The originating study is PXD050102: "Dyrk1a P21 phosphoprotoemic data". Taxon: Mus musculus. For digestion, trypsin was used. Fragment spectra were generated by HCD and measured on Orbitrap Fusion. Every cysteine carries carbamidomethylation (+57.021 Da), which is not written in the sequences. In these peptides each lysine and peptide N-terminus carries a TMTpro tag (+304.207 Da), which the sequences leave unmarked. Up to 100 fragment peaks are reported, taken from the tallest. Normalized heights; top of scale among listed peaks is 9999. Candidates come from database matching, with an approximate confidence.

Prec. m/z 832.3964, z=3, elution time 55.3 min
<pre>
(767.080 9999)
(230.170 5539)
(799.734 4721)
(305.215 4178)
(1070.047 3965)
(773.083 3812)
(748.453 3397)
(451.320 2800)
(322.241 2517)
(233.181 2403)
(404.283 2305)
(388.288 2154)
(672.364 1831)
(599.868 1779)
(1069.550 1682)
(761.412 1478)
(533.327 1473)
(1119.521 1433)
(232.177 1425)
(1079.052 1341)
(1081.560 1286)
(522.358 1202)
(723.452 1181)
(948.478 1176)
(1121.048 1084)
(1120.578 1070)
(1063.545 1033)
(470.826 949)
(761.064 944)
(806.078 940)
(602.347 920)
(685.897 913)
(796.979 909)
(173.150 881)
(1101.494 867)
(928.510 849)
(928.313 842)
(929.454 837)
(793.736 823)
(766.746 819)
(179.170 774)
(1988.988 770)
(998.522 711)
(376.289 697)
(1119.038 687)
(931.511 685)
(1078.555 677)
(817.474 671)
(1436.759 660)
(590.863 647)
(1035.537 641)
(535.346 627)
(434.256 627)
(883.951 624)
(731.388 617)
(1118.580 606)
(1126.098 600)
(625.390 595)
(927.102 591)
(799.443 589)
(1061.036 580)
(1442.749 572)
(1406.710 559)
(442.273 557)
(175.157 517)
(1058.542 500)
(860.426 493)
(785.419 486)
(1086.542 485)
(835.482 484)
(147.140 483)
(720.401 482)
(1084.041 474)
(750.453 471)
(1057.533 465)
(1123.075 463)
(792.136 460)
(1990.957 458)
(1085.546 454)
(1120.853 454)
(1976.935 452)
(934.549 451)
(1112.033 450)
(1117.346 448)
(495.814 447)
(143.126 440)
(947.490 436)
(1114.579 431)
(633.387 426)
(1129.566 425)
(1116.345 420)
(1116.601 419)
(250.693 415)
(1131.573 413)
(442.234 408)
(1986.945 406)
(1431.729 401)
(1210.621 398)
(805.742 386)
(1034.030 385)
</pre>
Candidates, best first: {"VES(ph)EES(ph)GDEEGKK": 0.99}
Chemical formula: C80[13C]21H168N18[15N]6O43P2; Calculated monoisotopic mass: 2494.1699 Da; Mass error: -1.0 ppm; Matched intensity: 21%; Taxon: Mus musculus; Measured neutral mass: 2494.167 Da
Assignments:
  799.734 p-H3PO4^3
  305.215 tag ion
  451.320 y1
  404.283 b1
  599.868 y5^2
  533.327 b2
  470.826 y3^2
  602.347 b3-H3PO4
  685.897 y7^2
  376.289 a1
  590.863 y5-H2O^2
  535.346 y4^2
  731.388 b4-H3PO4
  860.426 b5-H3PO4
  720.401 y8-H3PO4^2